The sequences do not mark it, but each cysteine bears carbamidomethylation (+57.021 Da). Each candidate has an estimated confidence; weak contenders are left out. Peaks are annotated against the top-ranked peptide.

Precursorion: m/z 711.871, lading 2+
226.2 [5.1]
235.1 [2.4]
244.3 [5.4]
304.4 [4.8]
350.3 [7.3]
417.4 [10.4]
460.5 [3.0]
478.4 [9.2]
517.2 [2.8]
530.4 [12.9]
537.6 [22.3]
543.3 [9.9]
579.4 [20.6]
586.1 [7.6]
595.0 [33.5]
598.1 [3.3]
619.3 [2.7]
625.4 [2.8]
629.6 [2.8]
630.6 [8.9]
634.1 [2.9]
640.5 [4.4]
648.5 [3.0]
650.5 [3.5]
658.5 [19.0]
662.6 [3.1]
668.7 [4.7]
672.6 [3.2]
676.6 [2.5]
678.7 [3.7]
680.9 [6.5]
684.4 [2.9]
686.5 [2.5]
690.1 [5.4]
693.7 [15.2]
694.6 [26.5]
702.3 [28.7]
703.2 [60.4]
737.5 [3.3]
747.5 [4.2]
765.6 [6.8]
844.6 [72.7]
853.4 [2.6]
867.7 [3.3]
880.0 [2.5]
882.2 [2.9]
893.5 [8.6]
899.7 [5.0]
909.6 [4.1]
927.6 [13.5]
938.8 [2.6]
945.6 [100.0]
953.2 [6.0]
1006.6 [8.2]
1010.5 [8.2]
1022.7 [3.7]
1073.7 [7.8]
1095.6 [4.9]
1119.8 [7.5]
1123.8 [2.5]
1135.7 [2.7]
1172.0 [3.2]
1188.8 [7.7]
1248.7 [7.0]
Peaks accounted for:
y2: 304.4
y3: 417.4
y4: 530.4
y5: 658.5
y6: 844.6
y7: 945.6
y8: 1073.7
y8^2: 537.6
y9: 1188.8
y9^2: 595.0
y10^2: 630.6
b2: 235.1
b3: 350.3
b4: 478.4
b5: 579.4
b6: 765.6
b7: 893.5
b8: 1006.6
b9: 1119.8
b10: 1248.7
y5-H2O: 640.5
y7-H2O: 927.6
b4-H2O: 460.5
b6-H2O: 747.5
precursor-H2O^2: 703.2
Sequence: YADKTWQILER
Certainty: 99%
Could also be: nothing close
Modified residues: none
Monoisotopic mass: 1421.7303 Da
From protein: Cullin-3A (CUL3A, Q9ZVH4)
Position in protein: 24-34
Protein's organism: Arabidopsis thaliana
Stretches of unproven order: none

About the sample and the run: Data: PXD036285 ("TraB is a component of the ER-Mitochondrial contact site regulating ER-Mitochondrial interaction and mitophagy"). The sample was sourced from Arabidopsis thaliana. Recorded for this sample: material: cell suspension culture; strain: PSB-D. The digestion used trypsin. Run on LTQ Orbitrap Velos. Fragments were measured at unit resolution, so match them within 0.5 m/z.